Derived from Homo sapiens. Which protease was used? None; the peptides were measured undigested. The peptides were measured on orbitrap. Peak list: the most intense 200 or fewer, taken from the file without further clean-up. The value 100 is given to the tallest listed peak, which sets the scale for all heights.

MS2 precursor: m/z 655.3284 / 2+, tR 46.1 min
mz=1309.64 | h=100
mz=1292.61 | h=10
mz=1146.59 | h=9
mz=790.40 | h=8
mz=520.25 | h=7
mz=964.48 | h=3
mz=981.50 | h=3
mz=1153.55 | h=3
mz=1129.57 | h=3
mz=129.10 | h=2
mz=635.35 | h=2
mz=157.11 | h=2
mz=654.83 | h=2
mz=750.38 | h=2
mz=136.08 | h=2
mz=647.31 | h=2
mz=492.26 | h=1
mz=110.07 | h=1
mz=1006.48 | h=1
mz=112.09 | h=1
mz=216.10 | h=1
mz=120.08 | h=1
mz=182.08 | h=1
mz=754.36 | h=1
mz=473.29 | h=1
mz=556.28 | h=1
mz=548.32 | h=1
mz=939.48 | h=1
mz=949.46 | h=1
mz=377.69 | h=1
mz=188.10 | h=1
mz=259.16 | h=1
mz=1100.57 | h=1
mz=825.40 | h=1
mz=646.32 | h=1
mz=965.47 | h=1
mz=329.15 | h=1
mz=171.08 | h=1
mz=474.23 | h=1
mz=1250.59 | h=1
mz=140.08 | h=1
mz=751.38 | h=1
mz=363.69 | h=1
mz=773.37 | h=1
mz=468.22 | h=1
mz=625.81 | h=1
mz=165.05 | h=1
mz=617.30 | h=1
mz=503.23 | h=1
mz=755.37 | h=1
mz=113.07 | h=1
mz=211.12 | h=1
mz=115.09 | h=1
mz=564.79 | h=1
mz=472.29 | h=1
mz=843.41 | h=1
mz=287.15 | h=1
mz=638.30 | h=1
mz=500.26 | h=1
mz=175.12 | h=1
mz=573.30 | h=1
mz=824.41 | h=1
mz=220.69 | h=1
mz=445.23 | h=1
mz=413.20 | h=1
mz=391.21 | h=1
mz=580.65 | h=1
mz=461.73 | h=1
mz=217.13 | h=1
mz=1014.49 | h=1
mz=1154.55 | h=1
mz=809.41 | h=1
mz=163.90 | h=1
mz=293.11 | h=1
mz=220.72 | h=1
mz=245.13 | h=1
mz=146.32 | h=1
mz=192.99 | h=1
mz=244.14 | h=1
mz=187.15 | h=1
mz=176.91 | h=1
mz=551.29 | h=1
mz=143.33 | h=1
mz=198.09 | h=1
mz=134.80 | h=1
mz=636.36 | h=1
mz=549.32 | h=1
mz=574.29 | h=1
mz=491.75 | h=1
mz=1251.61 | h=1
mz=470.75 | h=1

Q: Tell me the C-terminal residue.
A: Y, tyrosine.

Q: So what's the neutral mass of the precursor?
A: The expression (m/z − 1.00728) × 2 evaluates to 1308.642 Da.

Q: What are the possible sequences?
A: RFSEPHARFY (prob. 0.99)

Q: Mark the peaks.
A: 182.08 (y1) | 329.15 (y2) | 556.28 (y4) | 790.40 (y6) | 1006.48 (y8) | 1153.55 (y9) | 391.21 (b3) | 520.25 (b4) | 617.30 (b5) | 754.36 (b6) | 377.69 (b6++) | 825.40 (b7) | 413.20 (b7++) | 981.50 (b8) | 564.79 (b9++) | 468.22 (y3-NH3) | 773.37 (y6-NH3) | 287.15 (b2-NH3) | 503.23 (b4-NH3) | 964.48 (b8-NH3) | 492.26 (a4) | 646.32 (precursor-H2O++) | 1309.64 (precursor) | 110.07 (imm H) | 112.09 (imm R-NH3) | 120.08 (imm F) | 136.08 (imm Y) | 965.47 (b8-NH3 isotope) | 1154.55 (y9 isotope)

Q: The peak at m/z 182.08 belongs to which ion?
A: The peak at m/z 182.08 is assigned to y1, which represents the last residue (Y), charge 1+.

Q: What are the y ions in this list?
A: y1, y2, y4, y6, y8 and y9.